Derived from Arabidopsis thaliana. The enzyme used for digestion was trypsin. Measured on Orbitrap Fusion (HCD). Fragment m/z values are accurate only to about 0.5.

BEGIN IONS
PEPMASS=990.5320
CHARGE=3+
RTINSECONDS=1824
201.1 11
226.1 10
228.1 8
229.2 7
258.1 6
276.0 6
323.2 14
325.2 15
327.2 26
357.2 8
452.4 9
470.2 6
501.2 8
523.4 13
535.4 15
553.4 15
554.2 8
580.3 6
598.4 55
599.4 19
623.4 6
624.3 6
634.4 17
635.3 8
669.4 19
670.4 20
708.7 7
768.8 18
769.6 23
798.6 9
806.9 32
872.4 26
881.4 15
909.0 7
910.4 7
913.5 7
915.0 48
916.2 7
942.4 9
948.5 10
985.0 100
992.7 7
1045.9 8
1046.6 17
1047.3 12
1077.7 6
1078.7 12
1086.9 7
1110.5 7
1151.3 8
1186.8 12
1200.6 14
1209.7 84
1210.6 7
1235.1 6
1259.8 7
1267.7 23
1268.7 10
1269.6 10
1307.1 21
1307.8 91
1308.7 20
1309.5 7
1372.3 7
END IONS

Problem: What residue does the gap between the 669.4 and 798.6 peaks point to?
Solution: That is a gap of 129.2, so it matches glutamate (E) (residue mass 129.0).

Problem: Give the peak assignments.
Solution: 201.1 (a2), 228.1 (b4^2), 258.1 (y2-H2O), 276.0 (y2), 357.2 (b3), 501.2 (y4), 535.4 (b5-H2O), 553.4 (b5), 580.3 (y5-H2O), 598.4 (y5), 599.4 (y5+i), 634.4 (y11^2), 669.4 (y6), 768.8 (y14^2), 798.6 (y7), 913.5 (y8), 915.0 (y25^3), 948.5 (y17^2), 1045.9 (y19^2), 1077.7 (b20-H2O^2), 1086.9 (b20^2), 1110.5 (y20^2), 1151.3 (b21^2), 1186.8 (b22^2), 1235.1 (b23^2), 1267.7 (y11), 1268.7 (y11+i), 1307.1 (y24^2)

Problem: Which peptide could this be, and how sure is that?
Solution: EVKPVPTKPVTQEPTAPKEDEAPPKEK (confidence 99%)

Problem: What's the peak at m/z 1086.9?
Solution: The peak at m/z 1086.9 is assigned to b20^2, which represents the first 20 residues (EVKPVPTKPVTQEPTAPKED), charge 2+.